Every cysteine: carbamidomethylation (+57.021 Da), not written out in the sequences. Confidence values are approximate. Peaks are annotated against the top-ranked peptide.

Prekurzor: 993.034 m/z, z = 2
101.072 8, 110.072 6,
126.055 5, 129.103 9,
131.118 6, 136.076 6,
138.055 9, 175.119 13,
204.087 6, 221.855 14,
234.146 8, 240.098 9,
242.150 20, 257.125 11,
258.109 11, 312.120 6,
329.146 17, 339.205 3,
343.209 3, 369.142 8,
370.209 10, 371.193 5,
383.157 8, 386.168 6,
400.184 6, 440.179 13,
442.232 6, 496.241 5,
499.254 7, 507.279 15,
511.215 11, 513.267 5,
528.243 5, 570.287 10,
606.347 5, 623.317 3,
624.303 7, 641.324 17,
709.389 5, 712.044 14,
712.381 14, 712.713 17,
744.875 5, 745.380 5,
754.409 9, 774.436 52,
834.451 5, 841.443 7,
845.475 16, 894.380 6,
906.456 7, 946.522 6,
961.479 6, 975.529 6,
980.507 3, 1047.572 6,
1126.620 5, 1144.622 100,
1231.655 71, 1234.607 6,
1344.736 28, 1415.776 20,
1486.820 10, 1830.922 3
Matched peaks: 234.146 [y2] | 507.279 [y5] | 606.347 [y6] | 774.436 [y8] | 845.475 [y9] | 946.522 [y10] | 1047.572 [y11] | 1144.622 [y12] | 1231.655 [y13] | 1344.736 [y14] | 1415.776 [y15] | 1486.820 [y16] | 242.150 [b2] | 370.209 [b3] | 499.254 [b4] | 570.287 [b5] | 641.324 [b6] | 754.409 [b7] | 841.443 [b8] | 129.103 [y1-H2O] | 1126.620 [y12-H2O] | 623.317 [b6-H2O] | 624.303 [b6-NH3] | 257.125 [int. QQ] | 258.109 [int. QQ(+0.98)] | 329.146 [int. QQ(+0.98)A] | 339.205 [int. APAV] | 371.193 [int. PTTA] | 386.168 [int. QQQ(+0.98)] | 400.184 [int. QQ(+0.98)AA] | 442.232 [int. PAVSS] | 101.072 [Imm-Q]
Candidates, best first:
1. LQQQ(+0.98)AALSPTTAPAVSSVSK, probability 0.50
2. LQQ(+0.98)QAALSPTTAPAVSSVSK, probability 0.45
Protein match: Transcriptional repressor p66-beta (GATAD2B, Q8WXI9)
Position in protein: 479-498
Species: Homo sapiens
Neutral mass: 1984.053 Da

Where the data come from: Origin (species): Homo sapiens. Recorded for this sample: material: bladder tissue; method: LC-MS/MS, Q Exactive HF. The proteins were cleaved with trypsin. Fragmentation: HCD.